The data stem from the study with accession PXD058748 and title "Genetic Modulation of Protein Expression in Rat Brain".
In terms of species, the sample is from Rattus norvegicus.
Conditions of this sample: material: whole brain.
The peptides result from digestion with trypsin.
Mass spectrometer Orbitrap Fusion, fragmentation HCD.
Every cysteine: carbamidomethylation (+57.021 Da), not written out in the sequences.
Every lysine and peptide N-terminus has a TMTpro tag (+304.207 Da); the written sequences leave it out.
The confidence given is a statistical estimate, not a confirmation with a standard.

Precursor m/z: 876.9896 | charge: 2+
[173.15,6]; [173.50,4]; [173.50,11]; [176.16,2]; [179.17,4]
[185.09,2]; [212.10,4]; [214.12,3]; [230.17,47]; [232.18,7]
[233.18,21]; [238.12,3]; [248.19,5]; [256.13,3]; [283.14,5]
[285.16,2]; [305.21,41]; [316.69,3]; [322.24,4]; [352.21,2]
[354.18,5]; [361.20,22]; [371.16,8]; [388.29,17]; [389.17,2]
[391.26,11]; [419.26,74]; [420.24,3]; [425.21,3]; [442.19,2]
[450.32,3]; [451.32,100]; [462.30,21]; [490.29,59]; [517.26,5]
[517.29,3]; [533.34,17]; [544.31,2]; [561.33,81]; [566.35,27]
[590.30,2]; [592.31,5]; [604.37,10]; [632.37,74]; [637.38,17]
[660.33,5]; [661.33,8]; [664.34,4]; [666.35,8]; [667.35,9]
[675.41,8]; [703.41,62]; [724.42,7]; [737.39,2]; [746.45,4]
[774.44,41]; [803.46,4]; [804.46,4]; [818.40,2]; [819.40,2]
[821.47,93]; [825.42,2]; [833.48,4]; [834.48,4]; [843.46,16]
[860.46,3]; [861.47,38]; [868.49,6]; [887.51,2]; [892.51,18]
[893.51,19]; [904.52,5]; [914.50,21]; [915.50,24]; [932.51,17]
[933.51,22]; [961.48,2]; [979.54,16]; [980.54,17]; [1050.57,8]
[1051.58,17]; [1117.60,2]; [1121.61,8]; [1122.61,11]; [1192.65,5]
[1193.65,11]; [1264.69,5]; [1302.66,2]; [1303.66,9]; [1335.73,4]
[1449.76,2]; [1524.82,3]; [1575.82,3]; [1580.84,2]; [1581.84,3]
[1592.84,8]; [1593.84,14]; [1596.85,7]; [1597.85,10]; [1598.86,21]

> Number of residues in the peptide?
13 residues long.

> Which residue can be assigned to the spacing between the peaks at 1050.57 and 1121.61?
The residue mass of alanine (A) is 71.04, which matches the gap of 71.04.

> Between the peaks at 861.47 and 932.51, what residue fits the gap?
The gap is 71.04, which matches alanine (A), residue mass 71.04.

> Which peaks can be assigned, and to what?
y1 (451.32); y5 (821.47); b3 (561.33); b1 (419.26); b4 (632.37); b5 (703.41); b2 (490.29); cleaved tag (305.21); b6 (774.44); b7 (861.47); y2 (566.35); b8-H2O 13C (915.50); b8-H2O (914.50); a2 (462.30); y6 13C (893.51); y6 (892.51); y7 13C (980.54); b8 (932.51); y3 (637.38); a3 (533.34); y7 (979.54); b7-H2O (843.46); a1 (391.26); a4 (604.37); int(PSAD) (371.16); y8 (1050.57); y9 (1121.61); a5 (675.41); y4 (724.42); a8 (904.52); y10 (1192.65); a6 (746.45); y5-H2O (803.46); a7 (833.48); int(AAA) (214.12); int(SAP-H2O) (238.12); int(SAP) (256.13); b3-NH3 (544.31); int(AAAA) (285.16); b12 (1302.66); int(PS) (185.09)

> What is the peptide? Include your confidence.
* NAAAAASAPSADK | 99%

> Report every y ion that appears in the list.
y1, y2, y3, y4, y5, y6, y7, y8, y9 and y10.

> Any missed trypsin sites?
Zero missed sites.